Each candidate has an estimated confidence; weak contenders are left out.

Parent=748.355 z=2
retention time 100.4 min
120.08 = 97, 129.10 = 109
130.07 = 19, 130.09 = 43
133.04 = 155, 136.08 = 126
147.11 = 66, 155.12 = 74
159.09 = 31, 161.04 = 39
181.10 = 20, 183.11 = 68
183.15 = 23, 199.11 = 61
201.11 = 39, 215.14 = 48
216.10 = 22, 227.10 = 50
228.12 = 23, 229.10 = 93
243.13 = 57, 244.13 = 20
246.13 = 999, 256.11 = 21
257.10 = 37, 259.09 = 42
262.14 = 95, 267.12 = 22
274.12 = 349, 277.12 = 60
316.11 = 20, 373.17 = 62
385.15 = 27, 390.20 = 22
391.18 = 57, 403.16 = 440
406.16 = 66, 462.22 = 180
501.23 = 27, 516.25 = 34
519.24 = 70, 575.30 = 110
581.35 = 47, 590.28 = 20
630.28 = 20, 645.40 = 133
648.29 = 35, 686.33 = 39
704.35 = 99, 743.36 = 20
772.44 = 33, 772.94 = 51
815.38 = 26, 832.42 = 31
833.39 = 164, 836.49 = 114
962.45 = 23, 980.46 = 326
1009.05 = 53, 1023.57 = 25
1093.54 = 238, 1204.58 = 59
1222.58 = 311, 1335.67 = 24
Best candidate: C[Carbamidomethyl]LELFEELAEDK [confident]
Modified residues: carbamidomethylation on C1 | Elemental formula: C65H102N14O24S | Monoisotopic mass: 1494.6912 Da | Intensity explained: 77% | Stretches of unproven order: none
Ion assignments: {"y1": 147.11, "y2": 262.14, "y3": 391.18, "y4": 462.22, "y5": 575.30, "y6": 704.35, "y7": 833.39, "y8": 980.46, "y9": 1093.54, "y10": 1222.58, "y11": 1335.67, "b2": 274.12, "b3": 403.16, "b4": 516.25, "y1-H2O": 129.10, "y1-NH3": 130.09, "y2-H2O": 244.13, "y3-H2O": 373.17, "y6-H2O": 686.33, "y7-H2O": 815.38, "y8-H2O": 962.45, "y10-H2O": 1204.58, "b2-H2O": 256.11, "b3-H2O": 385.15, "a1": 133.04, "a2": 246.13, "internal LE-CO": 215.14, "internal LE": 243.13, "internal EE": 259.09, "internal FE": 277.12, "internal AED": 316.11, "internal ELF": 390.20, "internal FEE": 406.16, "internal ELFE": 519.24, "imm F": 120.08}

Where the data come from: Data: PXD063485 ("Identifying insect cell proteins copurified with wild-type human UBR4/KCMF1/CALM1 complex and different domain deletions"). Sample origin: Trichoplusia ni. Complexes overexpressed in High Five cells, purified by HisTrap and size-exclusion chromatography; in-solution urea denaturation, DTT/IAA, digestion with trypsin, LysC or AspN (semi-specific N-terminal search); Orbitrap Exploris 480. Sample details: strain: High Five cells; material: purified recombinant human UBR4/KCMF1/CALM1 complex with copurified insect proteins; extract: HisTrap affinity and size-exclusion purification. enzyme=trypsin. The spectra come from Orbitrap Exploris 480, and fragmentation was by HCD.